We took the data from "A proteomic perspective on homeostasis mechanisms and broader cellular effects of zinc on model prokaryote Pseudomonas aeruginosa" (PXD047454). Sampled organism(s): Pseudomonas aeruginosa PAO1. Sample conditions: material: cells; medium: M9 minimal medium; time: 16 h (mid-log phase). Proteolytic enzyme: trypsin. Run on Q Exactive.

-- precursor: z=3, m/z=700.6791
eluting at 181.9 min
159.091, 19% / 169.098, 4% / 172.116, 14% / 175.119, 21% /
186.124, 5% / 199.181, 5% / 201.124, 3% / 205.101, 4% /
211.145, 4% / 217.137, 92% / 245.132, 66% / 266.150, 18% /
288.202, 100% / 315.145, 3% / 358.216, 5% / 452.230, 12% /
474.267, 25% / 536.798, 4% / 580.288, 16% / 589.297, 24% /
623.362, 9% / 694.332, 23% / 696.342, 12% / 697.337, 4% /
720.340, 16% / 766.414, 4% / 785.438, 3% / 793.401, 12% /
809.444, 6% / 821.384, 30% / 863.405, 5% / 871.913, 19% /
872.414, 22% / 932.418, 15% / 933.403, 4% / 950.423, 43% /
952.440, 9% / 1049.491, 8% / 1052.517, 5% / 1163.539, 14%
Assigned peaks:
- 175.119: y1
- 288.202: y2
- 474.267: y4
- 589.297: y5
- 720.340: y6
- 821.384: y7
- 950.423: y8
- 1049.491: y9
- 1163.539: y10
- 871.913: y15++
- 245.132: b2
- 358.216: b3
- 623.362: b6
- 809.444: b7
- 932.418: y8-H2O
- 933.403: y8-NH3
- 863.405: y15-NH3++
- 217.137: a2
- 169.098: PA internal
- 211.145: IP internal
- 266.150: PPA internal
- 315.145: WQ internal
- 452.230: PPAW internal
- 580.288: PPAWQ internal
- 694.332: PPAWQN internal
- 696.342: PAWQNV internal
- 159.091: imm. W
- 872.414: y15++ 13C
Rank 1: MIIPPAWQNVETMDADLR
Reliability: 99%
Other candidates: none found
Error: -1.2 ppm
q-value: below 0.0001
Protein match: Glutamate synthase [NADPH] large chain (gltB, Q9HUD5)